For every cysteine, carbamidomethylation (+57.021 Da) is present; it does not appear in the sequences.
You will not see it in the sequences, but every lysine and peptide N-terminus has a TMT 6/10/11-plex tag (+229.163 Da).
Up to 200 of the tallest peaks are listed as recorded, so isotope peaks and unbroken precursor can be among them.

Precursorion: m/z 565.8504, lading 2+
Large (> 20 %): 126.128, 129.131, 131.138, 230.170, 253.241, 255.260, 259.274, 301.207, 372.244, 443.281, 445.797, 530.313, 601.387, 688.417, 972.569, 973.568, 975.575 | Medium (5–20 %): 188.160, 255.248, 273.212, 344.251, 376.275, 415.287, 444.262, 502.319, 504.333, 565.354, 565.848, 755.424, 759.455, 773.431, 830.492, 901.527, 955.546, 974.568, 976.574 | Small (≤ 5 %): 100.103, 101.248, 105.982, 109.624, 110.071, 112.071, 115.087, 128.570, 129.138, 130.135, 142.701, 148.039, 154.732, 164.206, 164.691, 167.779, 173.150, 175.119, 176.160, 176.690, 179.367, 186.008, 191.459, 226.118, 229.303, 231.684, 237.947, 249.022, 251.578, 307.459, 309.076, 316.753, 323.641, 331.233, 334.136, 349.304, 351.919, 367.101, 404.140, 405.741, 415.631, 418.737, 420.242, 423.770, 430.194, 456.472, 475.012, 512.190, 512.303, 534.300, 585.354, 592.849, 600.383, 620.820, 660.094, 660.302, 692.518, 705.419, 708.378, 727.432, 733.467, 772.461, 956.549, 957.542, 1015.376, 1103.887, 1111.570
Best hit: AAASPQK (prob. 99%)
PTMs: only the fixed ones
Precursor mass error: +0.1 ppm
Intensity explained: 45%
Bond coverage: 6 of 6
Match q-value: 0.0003
Fragment assignments:
376.275	y1
504.333	y2
601.387	y3
688.417	y4
759.455	y5
830.492	y6
301.207	b1
372.244	b2
443.281	b3
530.313	b4
755.424	b6
512.303	b4-18
273.212	a1
344.251	a2
415.287	a3
502.319	a4
727.432	a6
565.848	precursor^2
230.170	whole tag
126.128	tag reporter
129.131	tag reporter
129.138	tag reporter
130.135	tag reporter
131.138	tag reporter

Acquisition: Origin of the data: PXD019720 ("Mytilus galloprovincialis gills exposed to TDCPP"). Derived from Mytilus galloprovincialis. Conditions of this sample: run type: fraction series; material: gills; mixed conditions: control, solvent control (acetone) and TDCPP 10 µg/L at 7 and 28 days; extract: high pH reversed-phase peptide fraction; fraction: fraction 5. Protein digestion was performed with trypsin. Instrument for these spectra: LTQ Orbitrap Elite.